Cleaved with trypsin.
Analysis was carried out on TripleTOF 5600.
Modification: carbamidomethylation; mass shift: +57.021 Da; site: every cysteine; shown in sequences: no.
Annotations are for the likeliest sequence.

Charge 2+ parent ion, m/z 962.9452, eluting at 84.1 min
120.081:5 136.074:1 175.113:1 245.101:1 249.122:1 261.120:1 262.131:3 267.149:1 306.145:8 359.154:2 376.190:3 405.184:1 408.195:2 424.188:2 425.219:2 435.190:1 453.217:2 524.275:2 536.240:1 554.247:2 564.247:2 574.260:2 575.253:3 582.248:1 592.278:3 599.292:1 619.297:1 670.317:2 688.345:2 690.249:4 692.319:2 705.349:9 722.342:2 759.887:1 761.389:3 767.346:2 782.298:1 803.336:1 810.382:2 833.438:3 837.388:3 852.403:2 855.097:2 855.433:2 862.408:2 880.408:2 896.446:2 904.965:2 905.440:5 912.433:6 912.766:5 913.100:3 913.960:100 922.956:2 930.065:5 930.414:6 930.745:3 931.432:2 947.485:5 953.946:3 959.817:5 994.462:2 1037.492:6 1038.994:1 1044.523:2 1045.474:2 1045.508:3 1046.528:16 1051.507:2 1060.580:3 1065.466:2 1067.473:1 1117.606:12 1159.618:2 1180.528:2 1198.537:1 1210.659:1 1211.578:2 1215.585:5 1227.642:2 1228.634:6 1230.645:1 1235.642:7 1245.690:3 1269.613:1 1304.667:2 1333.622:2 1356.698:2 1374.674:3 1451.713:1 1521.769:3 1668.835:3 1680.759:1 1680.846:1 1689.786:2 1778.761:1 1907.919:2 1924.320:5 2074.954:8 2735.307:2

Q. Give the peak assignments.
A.
y3 +NDK: 376.190
y5 +S[+79.9663]F: 690.249
y6 +L: 803.336
y7 +K: 931.432
y8 +N: 1045.474
y10 +GL: 1215.585
y13^2 +FEQ: 810.382
b3 +SAF: 306.145
b4 +F: 453.217
b5 +E: 582.248
b7 +QG: 767.346
b8 +L: 880.408
b9 +N: 994.462
b11 +KL: 1235.642
b15: 1778.761
y3-17: 359.154
y5-98: 592.278
y6-98: 705.349
y7-98: 833.438
y8-98: 947.485
y9-98: 1060.580
y10-98: 1117.606
y10-17: 1198.537
y10-18^2: 599.292
y13-98: 1521.769
y13-98^2: 761.389
y14-98: 1668.835
b5-18: 564.247
b8-18: 862.408
b12-98: 1304.667
b13-98: 1451.713
a4: 425.219
precursor-98^2: 913.960
precursor-18^2: 953.946
internal-FFE: 424.188
Imm-F: 120.081

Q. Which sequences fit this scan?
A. SAFFEQGLNKLS[+79.9663]FNDK (almost certain, 99%)

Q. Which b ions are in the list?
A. b3, b4, b5, b7, b8, b9, b11 and b15.

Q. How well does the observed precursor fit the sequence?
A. The m/z should be 962.9457 in theory, so the error is -0.5 ppm.

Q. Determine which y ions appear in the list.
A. y3, y5, y6, y7, y8, y10 and y13.

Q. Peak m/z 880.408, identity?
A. The peak at m/z 880.408 is b8: the first 8 residues (SAFFEQGL), charge 1+.